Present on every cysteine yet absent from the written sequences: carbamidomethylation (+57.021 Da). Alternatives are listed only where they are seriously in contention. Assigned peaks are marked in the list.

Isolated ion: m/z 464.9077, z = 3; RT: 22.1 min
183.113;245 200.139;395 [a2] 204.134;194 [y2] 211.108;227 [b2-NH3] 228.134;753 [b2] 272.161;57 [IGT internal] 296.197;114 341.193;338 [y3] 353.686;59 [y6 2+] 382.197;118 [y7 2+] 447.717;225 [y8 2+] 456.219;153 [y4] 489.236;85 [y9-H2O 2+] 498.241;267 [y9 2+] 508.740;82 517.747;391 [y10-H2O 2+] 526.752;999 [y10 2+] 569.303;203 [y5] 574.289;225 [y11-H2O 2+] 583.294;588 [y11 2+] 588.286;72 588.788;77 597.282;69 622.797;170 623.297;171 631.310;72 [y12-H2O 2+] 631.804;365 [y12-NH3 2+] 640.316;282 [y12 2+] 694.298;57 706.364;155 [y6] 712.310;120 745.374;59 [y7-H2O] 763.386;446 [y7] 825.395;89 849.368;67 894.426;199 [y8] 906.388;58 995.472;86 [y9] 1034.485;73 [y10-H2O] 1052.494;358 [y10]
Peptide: LNIGTMGHIDHGK
Probability: 99%
Formula: C59H97N19O18S; Calculated mass: 1391.6980 Da; Mass error: +2.4 ppm; Bond coverage: 11 of 12; Taxon: Ferrimicrobium acidiphilum; Observed mass: 1391.701 Da; Order not shown by the fragments: G12-K13

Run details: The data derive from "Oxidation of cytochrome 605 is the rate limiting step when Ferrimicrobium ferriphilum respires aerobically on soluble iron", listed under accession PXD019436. Species of origin: Ferrimicrobium acidiphilum DSM 19497. Proteins were proteolysed with trypsin. Fragment spectra were generated by HCD and measured on Orbitrap Fusion.